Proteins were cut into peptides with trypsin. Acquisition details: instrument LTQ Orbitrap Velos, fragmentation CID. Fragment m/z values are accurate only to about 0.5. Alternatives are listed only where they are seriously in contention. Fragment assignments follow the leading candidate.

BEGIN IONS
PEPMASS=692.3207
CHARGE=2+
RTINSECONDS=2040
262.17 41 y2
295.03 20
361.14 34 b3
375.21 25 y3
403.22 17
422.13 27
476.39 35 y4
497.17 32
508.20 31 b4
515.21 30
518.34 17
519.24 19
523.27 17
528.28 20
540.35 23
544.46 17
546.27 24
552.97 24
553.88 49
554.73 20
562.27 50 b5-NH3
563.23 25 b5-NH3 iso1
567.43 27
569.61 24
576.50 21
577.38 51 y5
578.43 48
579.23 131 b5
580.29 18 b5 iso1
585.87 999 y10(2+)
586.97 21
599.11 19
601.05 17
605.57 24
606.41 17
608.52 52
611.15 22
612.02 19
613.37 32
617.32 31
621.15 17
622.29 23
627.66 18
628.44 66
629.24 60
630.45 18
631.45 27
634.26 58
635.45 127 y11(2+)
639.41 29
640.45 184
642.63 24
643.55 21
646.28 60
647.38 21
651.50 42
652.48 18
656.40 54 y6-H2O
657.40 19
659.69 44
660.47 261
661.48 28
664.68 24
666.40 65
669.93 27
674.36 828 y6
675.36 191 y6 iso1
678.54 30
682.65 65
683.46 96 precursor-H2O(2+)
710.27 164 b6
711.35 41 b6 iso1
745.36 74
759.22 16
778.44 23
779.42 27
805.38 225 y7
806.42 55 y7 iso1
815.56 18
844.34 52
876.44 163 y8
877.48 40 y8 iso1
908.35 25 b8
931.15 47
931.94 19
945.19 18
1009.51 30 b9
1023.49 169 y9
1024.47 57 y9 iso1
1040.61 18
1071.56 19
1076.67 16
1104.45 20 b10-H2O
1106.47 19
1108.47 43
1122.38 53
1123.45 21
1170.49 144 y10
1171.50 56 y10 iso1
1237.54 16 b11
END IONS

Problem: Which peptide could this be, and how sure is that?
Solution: NVM[Oxidation]M[Oxidation]AMPTTIDK [near certain, 99%]

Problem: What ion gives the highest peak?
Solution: m/z 585.87 corresponds to y10(2+), i.e. the last 10 residues (MMAMPTTIDK), charge 2+.

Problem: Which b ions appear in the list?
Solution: b3, b4, b5, b6, b8, b9 and b11.

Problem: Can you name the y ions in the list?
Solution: y2, y3, y4, y5, y6, y7, y8, y9, y10 and y11.